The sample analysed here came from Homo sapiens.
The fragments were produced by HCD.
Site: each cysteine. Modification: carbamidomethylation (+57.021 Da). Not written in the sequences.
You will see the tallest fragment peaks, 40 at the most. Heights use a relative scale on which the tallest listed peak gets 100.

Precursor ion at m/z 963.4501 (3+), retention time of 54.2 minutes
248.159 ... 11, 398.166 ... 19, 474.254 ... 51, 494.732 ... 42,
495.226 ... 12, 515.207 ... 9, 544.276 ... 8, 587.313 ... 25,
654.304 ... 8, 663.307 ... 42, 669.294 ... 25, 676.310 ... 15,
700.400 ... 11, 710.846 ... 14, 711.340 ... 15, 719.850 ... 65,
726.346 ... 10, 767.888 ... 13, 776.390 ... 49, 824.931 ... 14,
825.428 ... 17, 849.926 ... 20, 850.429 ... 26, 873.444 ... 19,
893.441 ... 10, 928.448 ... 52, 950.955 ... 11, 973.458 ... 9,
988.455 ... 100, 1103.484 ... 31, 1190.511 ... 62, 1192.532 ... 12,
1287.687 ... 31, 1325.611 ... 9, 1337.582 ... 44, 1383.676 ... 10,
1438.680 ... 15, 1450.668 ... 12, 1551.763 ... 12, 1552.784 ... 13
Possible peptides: {"TTAIEHFQPNADLLFSDPSQSDPETK": "90%"}
Mods: none; Share of listed intensity explained: 79%; Bonds covered: 10 of 25; From protein: F-BAR domain only protein 1 (FCHO1, O14526); Protein positions: 683-708; Neutral mass: 2887.328 Da
Annotation: 988.455 y9, 719.850 b13^2, 1190.511 y11, 928.448 b8, 474.254 y4, 776.390 b14^2, 1337.582 y12, 663.307 b12^2, 494.732 y9^2, 1103.484 y10, 850.429 b15^2 13C, 669.294 y12^2, 849.926 b15^2, 398.166 internal-PNAD, 1438.680 b13, 711.340 b13-17^2, 676.310 y6, 710.846 b13-18^2, 1551.763 b14, 1450.668 y13, 248.159 y2, 950.955 b17^2, 893.441 b16^2, 1325.611 b12, 515.207 internal-PSQSD, 654.304 b12-18^2